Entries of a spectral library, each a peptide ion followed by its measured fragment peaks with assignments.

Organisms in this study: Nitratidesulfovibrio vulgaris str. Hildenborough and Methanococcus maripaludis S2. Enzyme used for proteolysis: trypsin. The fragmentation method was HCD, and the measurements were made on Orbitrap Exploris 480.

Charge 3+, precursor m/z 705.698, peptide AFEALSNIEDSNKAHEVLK
102.055, 6 [E immonium] | 110.072, 4 [H immonium] | 120.081, 61 [F immonium] |
129.103, 21 [y1-H2O] | 136.076, 5 | 147.113, 6 [y1] |
157.134, 5 | 175.119, 6 | 185.132, 4 |
185.165, 25 [internal VL-CO] | 187.145, 8 | 191.119, 100 [a2] |
201.088, 10 [internal EA] | 202.083, 8 [internal SN] | 213.161, 8 [internal VL] |
214.119, 5 | 215.141, 7 | 216.099, 4 |
219.114, 53 [b2] | 249.125, 7 [internal FE-CO] | 260.198, 10 [y2] |
277.120, 9 [internal FE] | 315.168, 7 [internal LSN] | 329.185, 5 |
348.157, 30 [b3] | 357.177, 7 [internal NIE] | 359.266, 7 [y3] |
375.238, 5 | 413.204, 7 | 419.194, 14 [b4] |
448.209, 7 | 474.306, 13 | 488.314, 6 [y4] |
515.253, 4 | 558.264, 4 | 561.296, 4 |
573.379, 23 | 615.323, 4 | 625.372, 8 [y5] |
634.348, 4 | 635.329, 8 [y11²⁺] | 645.377, 4 |
662.813, 4 | 668.033, 12 | 686.461, 15 |
689.351, 6 | 691.869, 10 [y12²⁺] | 696.409, 8 [y6] |
697.398, 4 | 699.722, 4 | 701.370, 4 |
715.363, 5 | 719.354, 6 | 736.910, 6 |
740.378, 5 [y13-NH3²⁺] | 748.892, 18 [y13²⁺] | 754.872, 4 |
757.507, 11 | 770.903, 7 | 771.153, 7 |
783.405, 5 [y14-H2O²⁺] | 783.900, 9 [y14-NH3²⁺] | 792.409, 62 [y14²⁺] |
800.465, 6 | 800.962, 11 | 819.399, 6 |
819.920, 6 | 823.443, 6 | 823.942, 12 |
824.185, 32 | 824.439, 27 | 840.444, 5 [y15-NH3²⁺] |
848.953, 39 [y15²⁺] | 849.205, 4 | 855.436, 6 |
875.472, 4 [y16-H2O²⁺] | 875.956, 9 [y16-NH3²⁺] | 884.471, 44 [y16²⁺] |
886.542, 6 | 887.521, 7 | 893.996, 8 |
931.472, 4 | 939.988, 12 [y17-H2O²⁺] | 940.485, 19 [y17-NH3²⁺] |
948.991, 45 [y17²⁺] | 950.509, 7 | 951.024, 15 |
953.008, 4 | 1001.558, 21 | 1002.041, 5 |
1003.551, 7 | 1003.865, 8 | 1004.179, 5 |
1025.581, 8 [y9] | 1027.550, 8 | 1123.549, 5 |
1140.608, 12 [y10] | 1269.651, 20 [y11] | 1283.142, 6 |
1382.749, 4
Probability: 0.99

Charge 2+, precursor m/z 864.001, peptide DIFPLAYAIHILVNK
101.071, 6 | 102.056, 8 | 110.072, 15 [H immonium] |
120.081, 76 [F immonium] | 129.103, 45 [y1-H2O] | 130.087, 7 [y1-NH3] |
136.076, 14 [Y immonium] | 147.114, 15 [y1] | 157.134, 12 |
175.120, 10 | 183.150, 28 | 185.129, 12 |
201.124, 55 [a2] | 203.119, 18 | 211.145, 22 |
215.140, 6 | 217.136, 7 | 218.151, 14 |
229.119, 63 [b2] | 231.115, 9 | 244.167, 6 |
245.130, 6 | 261.156, 23 [y2] | 267.117, 81 |
282.182, 22 [internal PLA] | 295.112, 84 | 300.157, 10 |
302.151, 12 | 330.182, 20 | 331.234, 10 |
360.227, 10 [y3] | 366.186, 8 | 372.178, 6 |
376.189, 17 [b3] | 386.210, 7 | 394.181, 100 |
413.241, 6 | 431.197, 8 | 443.213, 10 |
445.253, 5 | 446.265, 18 | 459.226, 7 |
473.238, 10 [b4] | 473.312, 16 [y4] | 483.221, 10 |
516.284, 13 [internal PLAYA] | 523.226, 16 | 530.262, 11 |
534.254, 39 | 556.298, 6 | 571.342, 12 [y10²⁺] |
577.305, 18 | 586.399, 6 [y5] | 594.260, 11 |
598.332, 7 | 627.891, 6 [y11²⁺] | 629.372, 8 [a6] |
643.336, 8 | 648.341, 28 | 657.358, 9 [b6] |
669.374, 8 | 676.414, 92 [y12²⁺] | 693.358, 6 |
707.353, 8 | 723.456, 23 [y6] | 749.949, 33 [y13²⁺] |
761.430, 16 | 763.315, 18 | 766.427, 13 |
782.460, 6 | 802.372, 6 | 831.927, 7 |
836.552, 14 [y7] | 855.451, 10 | 873.417, 8 |
879.511, 15 | 890.464, 18 | 907.583, 24 [y8] |
965.462, 7 | 992.602, 11 | 1001.522, 7 |
1002.473, 8 | 1011.441, 18 | 1019.512, 39 |
1070.640, 43 [y9] | 1091.662, 15 | 1124.520, 16 |
1132.590, 35 | 1141.676, 45 [y10] | 1143.565, 11 |
1203.636, 35 | 1206.709, 6 | 1237.594, 11 |
1254.748, 18 [y11] | 1315.673, 7 | 1332.675, 52 |
1351.818, 65 [y12] | 1431.754, 20 | 1432.746, 25 |
1447.750, 5
Probability: 0.99

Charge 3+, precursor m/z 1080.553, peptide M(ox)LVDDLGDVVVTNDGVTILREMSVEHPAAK
110.072, 6 [H immonium] | 120.082, 3 | 129.103, 9 [y1-H2O] |
136.076, 4 | 141.080, 4 | 141.103, 4 |
169.134, 13 | 175.121, 3 | 197.129, 6 [b2-CH4SO] |
218.151, 4 [y2] | 233.133, 61 [a2] | 240.137, 3 [internal PAA] |
242.153, 3 | 261.128, 66 [b2] | 268.168, 6 |
296.198, 9 [b3-CH4SO] | 313.191, 4 | 330.129, 5 [internal VDD] |
332.202, 6 [a3] | 360.197, 74 [b3] | 386.242, 57 [y4] |
411.225, 5 [b4-CH4SO] | 443.220, 4 | 475.225, 14 [b4] |
491.183, 7 | 505.286, 4 | 523.303, 14 [y5] |
526.253, 5 [b5-CH4SO] | 572.238, 9 [b5-H2O] | 590.252, 30 [b5] |
604.263, 7 | 611.327, 3 | 615.267, 7 |
639.338, 7 [b6-CH4SO] | 652.342, 8 [y6] | 658.325, 3 |
675.339, 9 [a6] | 685.322, 6 [b6-H2O] | 686.341, 3 |
696.347, 3 | 703.336, 13 [b6] | 714.335, 7 |
760.358, 5 [b7] | 791.431, 4 [y14²⁺] | 811.398, 3 |
813.400, 5 | 838.461, 3 | 857.386, 4 [b8-H2O] |
869.476, 25 [y16²⁺] | 875.386, 13 [b8] | 876.376, 4 |
910.477, 3 | 927.004, 3 | 956.460, 5 |
961.496, 3 | 965.506, 4 | 970.505, 3 |
974.458, 10 [b9] | 975.473, 7 | 984.007, 11 [y18²⁺] |
1011.538, 3 | 1025.531, 5 [y19-H2O²⁺] | 1034.537, 36 [y19²⁺] |
1053.563, 4 | 1059.235, 4 | 1059.565, 12 |
1071.543, 5 | 1072.061, 4 | 1073.525, 6 [b10] |
1074.551, 7 [precursor-H2O³⁺] | 1077.077, 4 | 1084.074, 50 [y20²⁺] |
1124.605, 3 [y21-H2O²⁺] | 1125.088, 6 [y21-NH3²⁺] | 1133.615, 67 [y21²⁺] |
1134.595, 37 | 1135.082, 8 | 1174.630, 4 [y22-NH3²⁺] |
1183.152, 28 [y22²⁺] | 1184.135, 20 | 1196.131, 4 |
1196.597, 4 | 1232.153, 4 [y23-NH3²⁺] | 1240.650, 23 [y23²⁺] |
1260.171, 5 [y24-H2O²⁺] | 1260.654, 9 [y24-NH3²⁺] | 1269.180, 100 |
1325.723, 27 | 1332.679, 3 | 1367.718, 5 [y12] |
1368.680, 4 | 1374.728, 4 | 1383.239, 20 |
1431.752, 7 | 1440.753, 59 | 1490.286, 27 [y28²⁺] |
1547.324, 4 | 1551.804, 4 | 1737.950, 4 [y16] |
1738.980, 4
Probability: 0.99

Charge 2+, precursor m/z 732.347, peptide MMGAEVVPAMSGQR
104.053, 6 [M immonium] | 110.072, 3 | 120.081, 2 |
129.066, 2 [internal GA] | 129.103, 4 | 134.045, 3 |
136.076, 4 | 143.119, 2 | 171.114, 3 |
175.120, 6 [y1] | 185.093, 1 | 187.091, 10 |
207.114, 3 | 216.099, 1 | 229.119, 2 [internal EV] |
235.091, 10 [a2] | 243.136, 3 | 244.094, 11 |
247.129, 1 | 258.110, 4 [internal GAE] | 260.108, 4 [internal MGA] |
263.089, 7 [b2] | 288.205, 3 | 300.157, 5 [internal AEV] |
303.178, 1 [y2] | 312.156, 1 | 317.142, 1 |
320.111, 13 [b3] | 329.183, 6 | 336.156, 2 |
339.169, 1 | 357.178, 15 [internal GAEV] | 358.163, 3 |
359.176, 1 | 363.153, 4 [a4] | 371.140, 1 |
371.199, 1 | 373.138, 1 [b4-H2O] | 373.686, 2 [y7²⁺] |
376.173, 2 | 389.151, 7 [internal MGAE] | 391.148, 5 [b4] |
395.196, 2 | 402.249, 3 | 413.244, 1 |
419.194, 1 | 427.165, 2 | 444.190, 3 [internal PAMSG] |
447.234, 3 [y4] | 456.246, 3 | 458.228, 4 |
460.224, 2 | 468.210, 3 | 470.213, 2 |
486.221, 14 | 487.259, 1 | 488.219, 9 |
492.195, 2 [a5] | 494.260, 2 | 502.182, 2 [b5-H2O] |
515.237, 1 | 520.191, 8 [b5] | 526.230, 3 |
530.212, 1 | 543.261, 3 | 554.290, 2 |
559.294, 1 | 571.313, 2 | 574.238, 3 |
578.273, 2 [y5] | 587.288, 6 | 591.265, 4 [a6] |
597.305, 1 | 599.305, 4 | 601.243, 2 |
614.328, 14 | 615.340, 2 | 619.258, 10 [b6] |
649.310, 2 [y6] | 690.329, 1 | 714.351, 2 |
715.358, 2 | 718.319, 2 | 723.401, 5 |
727.414, 5 | 728.360, 2 [y7-H2O] | 729.340, 4 [y7-NH3] |
746.230, 1 | 746.364, 100 [y7] | 814.446, 24 |
845.434, 36 [y8] | 913.518, 6 | 944.502, 25 [y9] |
1027.559, 6 | 1073.545, 19 [y10] | 1128.613, 4 |
1144.581, 5 [y11] | 1201.605, 25 [y12] | 1229.659, 2 |
1332.644, 1 [y13]
Probability: 0.99